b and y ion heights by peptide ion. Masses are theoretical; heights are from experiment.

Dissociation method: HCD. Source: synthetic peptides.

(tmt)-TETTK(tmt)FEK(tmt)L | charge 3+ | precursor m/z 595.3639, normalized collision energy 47
[
#1 132.102/4.0 [y1]
#2 331.218/90.0 [b1]
#3 460.260/100.0 [b2]
#4 489.360/87.0 [y2]
#5 510.311/20.0 [b5++]
#6 561.308/55.0 [b3]
#7 561.868/8.0 [y5++]
#8 583.845/9.0 [b6++]
#9 612.392/12.0 [y6++]
#10 618.402/49.0 [y3]
#11 648.366/14.0 [b7++]
#12 662.356/41.0 [b4]
#13 662.916/9.0 [y7++]
#14 727.437/8.0 [y8++]
#15 765.471/51.0 [y4]
#16 1166.682/6.0 [b6]
#17 1295.725/4.0 [b7]
]

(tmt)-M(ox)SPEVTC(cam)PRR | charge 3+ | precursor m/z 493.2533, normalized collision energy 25
[
#1 175.119/21.0 [y1]
#2 214.640/5.0 [y3++]
#3 294.655/4.0 [y4++]
#4 345.179/7.0 [y5++]
#5 377.206/4.0 [b1]
#6 394.713/100.0 [y6++]
#7 428.273/14.0 [y3]
#8 464.238/9.0 [b2]
#9 507.761/9.0 [y8++]
#10 551.277/11.0 [y9++]
#11 588.303/4.0 [y4]
#12 652.320/19.0 [b9++]
#13 689.351/8.0 [y5]
#14 690.333/55.0 [b4]
#15 789.401/11.0 [b5]
]

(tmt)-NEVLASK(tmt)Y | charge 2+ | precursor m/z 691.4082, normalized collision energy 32
[
#1 344.213/37.0 [b1]
#2 473.256/100.0 [b2]
#3 539.339/25.0 [y2]
#4 572.324/87.0 [b3]
#5 600.871/45.0 [b7++]
#6 626.371/63.0 [y3]
#7 685.408/88.0 [b4]
#8 697.408/86.0 [y4]
#9 756.445/58.0 [b5]
#10 810.492/83.0 [y5]
#11 843.477/22.0 [b6]
#12 909.561/58.0 [y6]
#13 1038.603/33.0 [y7]
]

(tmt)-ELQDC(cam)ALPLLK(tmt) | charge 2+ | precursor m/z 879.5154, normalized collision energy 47
[
#1 359.213/100.0 [b1]
#2 376.276/57.0 [y1]
#3 472.297/33.0 [b2]
#4 489.360/19.0 [y2]
#5 600.355/19.0 [b3]
#6 602.444/5.0 [y3]
#7 699.497/20.0 [y4]
#8 715.382/54.0 [b4]
#9 812.581/2.0 [y5]
#10 875.413/25.0 [b5]
#11 946.450/13.0 [b6]
#12 1059.534/3.0 [b7]
]

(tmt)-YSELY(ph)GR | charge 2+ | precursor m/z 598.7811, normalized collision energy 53
[
#1 175.119/100.0 [y1]
#2 232.140/25.0 [y2]
#3 393.234/53.0 [b1]
#4 475.170/14.0 [y3]
#5 480.266/55.0 [b2]
#6 588.254/22.0 [y4]
#7 609.308/82.0 [b3]
#8 722.392/9.0 [b4]
#9 804.329/10.0 [y6]
]

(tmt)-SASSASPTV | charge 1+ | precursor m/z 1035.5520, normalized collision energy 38
[
#1 219.134/11.0 [y2]
#2 316.187/21.0 [y3]
#3 317.202/41.0 [b1]
#4 388.239/49.0 [b2]
#5 475.271/54.0 [b3]
#6 562.303/91.0 [b4]
#7 633.341/100.0 [b5]
#8 720.373/72.0 [b6]
#9 918.473/9.0 [b8]
]

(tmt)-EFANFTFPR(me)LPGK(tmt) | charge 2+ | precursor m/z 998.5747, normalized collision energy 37
[
#1 359.213/86.0 [b1]
#2 376.276/22.0 [y1]
#3 433.297/6.0 [y2]
#4 455.805/5.0 [y6++]
#5 506.281/44.0 [b2]
#6 529.340/9.0 [y7++]
#7 530.350/100.0 [y3]
#8 577.318/34.0 [b3]
#9 643.434/25.0 [y4]
#10 653.398/8.0 [y9++]
#11 677.361/9.0 [b9++]
#12 691.361/34.0 [b4]
#13 819.472/9.0 [y12++]
#14 838.430/23.0 [b5]
#15 910.604/17.0 [y6]
#16 939.477/28.0 [b6]
#17 1057.672/7.0 [y7]
#18 1086.546/15.0 [b7]
#19 1158.720/12.0 [y8]
#20 1305.788/10.0 [y9]
#21 1419.831/7.0 [y10]
#22 1490.868/12.0 [y11]
#23 1637.937/11.0 [y12]
]

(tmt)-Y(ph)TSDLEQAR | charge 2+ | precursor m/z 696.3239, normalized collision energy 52
[
#1 175.119/100.0 [y1]
#2 246.156/22.0 [y2]
#3 252.132/1.0 [y4++]
#4 374.215/26.0 [y3]
#5 473.200/31.0 [b1]
#6 503.257/5.0 [y4]
#7 574.248/13.0 [b2]
#8 616.341/22.0 [y5]
#9 661.280/6.0 [b3]
#10 731.368/2.0 [y6]
#11 776.307/64.0 [b4]
#12 818.400/2.0 [y7]
#13 889.391/4.0 [b5]
#14 919.448/1.0 [y8]
#15 1018.433/1.0 [b6]
]

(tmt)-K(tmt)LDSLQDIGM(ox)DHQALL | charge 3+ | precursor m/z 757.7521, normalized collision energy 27
[
#1 408.273/91.7 [b3++]
#2 451.789/8.3 [b4++]
#3 508.331/16.7 [b5++]
#4 572.361/16.7 [b6++]
#5 581.341/8.3 [y5]
#6 629.874/100.0 [b7++]
#7 686.416/25.0 [b8++]
#8 714.927/8.3 [b9++]
#9 845.958/25.0 [b11++]
#10 914.487/16.7 [b12++]
]

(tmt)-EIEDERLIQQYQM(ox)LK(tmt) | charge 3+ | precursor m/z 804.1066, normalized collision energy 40
[
#1 359.213/53.0 [b1]
#2 376.276/55.0 [y1]
#3 472.297/22.0 [b2]
#4 489.360/28.0 [y2]
#5 501.259/16.0 [b6++]
#6 528.292/1.0 [y6++]
#7 557.801/3.0 [b7++]
#8 601.339/27.0 [b3]
#9 614.343/3.0 [b8++]
#10 636.395/4.0 [y3]
#11 678.372/11.0 [b9++]
#12 716.366/100.0 [b4]
#13 742.401/19.0 [b10++]
#14 764.454/3.0 [y4]
#15 783.455/43.0 [y10++]
#16 823.933/14.0 [b11++]
#17 845.409/18.0 [b5]
#18 847.977/2.0 [y11++]
#19 887.962/20.0 [b12++]
#20 927.517/2.0 [y5]
#21 961.480/2.0 [b13++]
#22 1001.510/4.0 [b6]
#23 1026.553/2.0 [y14++]
#24 1055.576/3.0 [y6]
#25 1114.594/4.0 [b7]
#26 1183.634/2.0 [y7]
#27 1227.678/7.0 [b8]
#28 1355.737/5.0 [b9]
#29 1483.795/3.0 [b10]
#30 1646.859/2.0 [b11]
]

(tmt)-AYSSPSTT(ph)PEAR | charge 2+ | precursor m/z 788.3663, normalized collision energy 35
[
#1 175.119/16.0 [y1]
#2 246.156/35.0 [y2]
#3 301.207/18.0 [b1]
#4 464.271/13.0 [b2]
#5 472.251/100.0 [y4]
#6 551.303/13.0 [b3]
#7 638.335/23.0 [b4]
#8 822.419/9.0 [b6]
#9 923.467/3.0 [b7]
#10 938.398/2.0 [y8]
#11 1330.577/2.0 [b10]
]

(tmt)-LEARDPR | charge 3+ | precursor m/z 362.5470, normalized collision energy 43
[
#1 175.119/79.0 [y1]
#2 272.172/100.0 [y2]
#3 343.254/21.0 [b1]
#4 350.221/12.0 [b4++]
#5 407.735/5.0 [b5++]
#6 472.297/22.0 [b2]
#7 543.334/7.0 [b3]
]

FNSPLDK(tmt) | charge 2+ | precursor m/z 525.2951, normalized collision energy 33
[
#1 262.119/67.0 [b2]
#2 349.151/22.0 [b3]
#3 351.223/100.0 [y4++]
#4 376.276/56.0 [y1]
#5 394.739/36.0 [y5++]
#6 446.203/1.0 [b4]
#7 491.303/82.0 [y2]
#8 604.387/51.0 [y3]
#9 701.440/88.0 [y4]
#10 788.472/34.0 [y5]
#11 902.514/2.0 [y6]
]

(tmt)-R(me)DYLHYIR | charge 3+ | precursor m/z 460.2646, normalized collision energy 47
[
#1 175.119/100.0 [y1]
#2 200.647/25.0 [b1++]
#3 258.161/100.0 [b2++]
#4 288.203/20.0 [y2]
#5 294.666/8.0 [y4++]
#6 339.692/13.0 [b3++]
#7 396.234/6.0 [b4++]
#8 400.287/9.0 [b1]
#9 451.266/58.0 [y3]
#10 464.764/12.0 [b5++]
#11 515.314/17.0 [b2]
#12 588.325/15.0 [y4]
#13 678.377/13.0 [b3]
#14 791.461/9.0 [b4]
]